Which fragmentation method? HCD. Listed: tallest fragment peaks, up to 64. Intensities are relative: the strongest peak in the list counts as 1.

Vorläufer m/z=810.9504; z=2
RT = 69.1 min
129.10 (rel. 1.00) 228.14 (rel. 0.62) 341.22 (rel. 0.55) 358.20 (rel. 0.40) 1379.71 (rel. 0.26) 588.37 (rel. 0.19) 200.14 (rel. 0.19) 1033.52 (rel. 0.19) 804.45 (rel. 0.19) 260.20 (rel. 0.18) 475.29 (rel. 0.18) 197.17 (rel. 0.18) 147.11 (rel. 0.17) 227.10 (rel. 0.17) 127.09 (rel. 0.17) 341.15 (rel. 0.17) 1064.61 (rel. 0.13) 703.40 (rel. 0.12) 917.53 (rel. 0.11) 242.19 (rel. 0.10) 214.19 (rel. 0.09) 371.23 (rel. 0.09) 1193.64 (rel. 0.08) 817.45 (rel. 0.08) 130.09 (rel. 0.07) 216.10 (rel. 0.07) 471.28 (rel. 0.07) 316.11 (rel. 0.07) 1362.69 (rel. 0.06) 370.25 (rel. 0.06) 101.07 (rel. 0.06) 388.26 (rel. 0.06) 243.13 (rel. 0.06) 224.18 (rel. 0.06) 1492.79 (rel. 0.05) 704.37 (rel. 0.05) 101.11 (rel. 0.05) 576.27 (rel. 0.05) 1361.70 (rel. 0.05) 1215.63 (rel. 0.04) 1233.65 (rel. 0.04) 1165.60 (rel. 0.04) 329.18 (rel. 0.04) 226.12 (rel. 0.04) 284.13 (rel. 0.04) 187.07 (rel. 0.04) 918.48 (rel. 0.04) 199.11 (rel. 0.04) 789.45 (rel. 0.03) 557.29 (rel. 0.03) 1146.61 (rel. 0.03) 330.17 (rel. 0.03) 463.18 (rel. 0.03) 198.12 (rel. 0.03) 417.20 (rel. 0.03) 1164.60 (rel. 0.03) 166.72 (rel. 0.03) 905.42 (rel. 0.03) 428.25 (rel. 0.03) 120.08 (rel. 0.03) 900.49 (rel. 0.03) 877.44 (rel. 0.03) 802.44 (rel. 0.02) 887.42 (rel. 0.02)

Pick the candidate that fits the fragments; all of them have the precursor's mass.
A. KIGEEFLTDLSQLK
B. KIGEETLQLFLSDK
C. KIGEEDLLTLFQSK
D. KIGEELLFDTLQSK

Result: A, KIGEEFLTDLSQLK.

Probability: 0.99
Assignments: 129.10 [y1-H2O]; 1379.71 [y12]; 588.37 [y5]; 1033.52 [b9]; 804.45 [y7]; 260.20 [y2]; 475.29 [y4]; 147.11 [y1]; 1064.61 [y9]; 703.40 [y6]; 917.53 [y8]; 242.19 [b2]; 214.19 [a2]; 371.23 [y3-NH3]; 1193.64 [y10]; 817.45 [b7]; 130.09 [y1-NH3]; 316.11 [internal-GEE]; 1362.69 [y12-NH3]; 370.25 [y3-H2O]; 101.07 [immonium Q]; 388.26 [y3]; 224.18 [b2-H2O]; 1492.79 [y13]; 704.37 [b6]; 101.11 [a1]; 1361.70 [b12]; 1215.63 [b11-H2O]; 1233.65 [b11]; 329.18 [internal-LSQ]; 918.48 [b8]; 789.45 [a7]; 557.29 [b5]; 1146.61 [b10]; 330.17 [internal-LTD]; 463.18 [internal-GEEF]; 417.20 [internal-TDLS]; 428.25 [b4]; 120.08 [immonium F]; 900.49 [b8-H2O]; 802.44 [precursor-NH3^2]